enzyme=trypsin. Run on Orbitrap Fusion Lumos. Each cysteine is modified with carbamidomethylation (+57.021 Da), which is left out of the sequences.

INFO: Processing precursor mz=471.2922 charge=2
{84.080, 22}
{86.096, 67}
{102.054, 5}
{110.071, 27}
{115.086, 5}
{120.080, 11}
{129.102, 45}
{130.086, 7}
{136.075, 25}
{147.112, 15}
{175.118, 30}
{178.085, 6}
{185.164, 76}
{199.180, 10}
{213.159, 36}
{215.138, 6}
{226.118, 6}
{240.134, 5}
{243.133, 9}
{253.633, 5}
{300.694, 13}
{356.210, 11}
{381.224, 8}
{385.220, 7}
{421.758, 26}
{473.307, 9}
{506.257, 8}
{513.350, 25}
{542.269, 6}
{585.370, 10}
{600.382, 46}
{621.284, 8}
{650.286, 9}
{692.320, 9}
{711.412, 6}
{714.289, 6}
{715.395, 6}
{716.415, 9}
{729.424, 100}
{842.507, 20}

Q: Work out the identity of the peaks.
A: 175.118 -> y1; 513.350 -> y4; 600.382 -> y5; 300.694 -> y5++; 729.424 -> y6; 842.507 -> y7; 421.758 -> y7++; 213.159 -> b2; 711.412 -> y6-H2O; 356.210 -> y6-H2O++; 185.164 -> a2; 215.138 -> internal-LE-CO; 243.133 -> internal-LE; 84.080 -> imm. K-NH3; 86.096 -> imm. L/I; 102.054 -> imm. E

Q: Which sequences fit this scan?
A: VLESPLKR, high, 99%

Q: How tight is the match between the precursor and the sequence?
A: A theoretical m/z of 471.2926 puts the error at -0.8 ppm.

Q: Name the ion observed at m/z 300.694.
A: m/z 300.694 is labelled y5++, which refers to the last 5 residues (SPLKR), charge 2+.